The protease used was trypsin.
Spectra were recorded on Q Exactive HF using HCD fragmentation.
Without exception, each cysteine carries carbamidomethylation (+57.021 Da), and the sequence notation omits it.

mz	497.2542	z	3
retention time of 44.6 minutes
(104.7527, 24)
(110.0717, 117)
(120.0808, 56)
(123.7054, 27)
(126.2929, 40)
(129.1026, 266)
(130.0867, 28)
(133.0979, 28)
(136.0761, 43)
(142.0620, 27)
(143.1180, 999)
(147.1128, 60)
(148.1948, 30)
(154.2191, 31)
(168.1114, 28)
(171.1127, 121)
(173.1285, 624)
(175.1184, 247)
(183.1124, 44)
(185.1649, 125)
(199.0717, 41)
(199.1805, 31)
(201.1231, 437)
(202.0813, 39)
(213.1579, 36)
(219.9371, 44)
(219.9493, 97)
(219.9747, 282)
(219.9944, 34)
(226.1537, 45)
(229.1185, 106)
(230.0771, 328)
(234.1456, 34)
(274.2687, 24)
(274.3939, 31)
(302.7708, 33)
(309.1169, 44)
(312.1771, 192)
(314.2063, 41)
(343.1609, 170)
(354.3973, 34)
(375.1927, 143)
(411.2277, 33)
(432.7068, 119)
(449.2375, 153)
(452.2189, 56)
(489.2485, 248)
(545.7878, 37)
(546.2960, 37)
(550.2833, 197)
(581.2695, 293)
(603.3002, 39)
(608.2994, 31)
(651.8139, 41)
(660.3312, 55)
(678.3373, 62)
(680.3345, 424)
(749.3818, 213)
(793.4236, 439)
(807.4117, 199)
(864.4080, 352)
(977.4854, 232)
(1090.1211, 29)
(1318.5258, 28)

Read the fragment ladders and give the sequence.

Converting the precursor at m/z 497.2542 (3+) to neutral mass gives 1488.741 Da.

Series: y; read from: C-terminus; start: water plus a proton (19.018):
y1 175.1184: +156.1006 = R
y2 312.1771: +137.0587 = H
y3 449.2375: +137.0604 = H
y4 550.2833: +101.0458 = T
y5 678.3373: +128.0540 = Q
y6 749.3818: +71.0445 = A
y7 864.4080: +115.0262 = D
y8 977.4854: +113.0774 = L/I
From the last y ion to the intact peptide (MH+): 512.26 = a gap that this step does not resolve

These singly charged ions give only part of the sequence: <gap 512.26>LDAQTHHR. Leu and Ile weigh the same, so both are written L.

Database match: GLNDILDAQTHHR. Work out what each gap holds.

GLNDI weighs 512.259, for the gap of 512.26.
Calculated mass 1488.743 Da; observed 1488.741 Da.

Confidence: 99%
Interpreted peaks:
a2 143.1180
int. DI-CO 201.1231
y7 864.4080
int. ND 230.0771
b11-NH3++ 581.2695
y8++ 489.2485
y1 175.1184
y8 977.4854
y6 749.3818
y4 550.2833
y2 312.1771
int. LND 343.1609
y3 449.2375
y6++ 375.1927
b2 171.1127
y7++ 432.7068
imm. H 110.0717
int. DI 229.1185
y5 678.3373
y11++ 660.3312
y11-NH3++ 651.8139
y10++ 603.3002
int. ND-CO 202.0813
y9++ 545.7878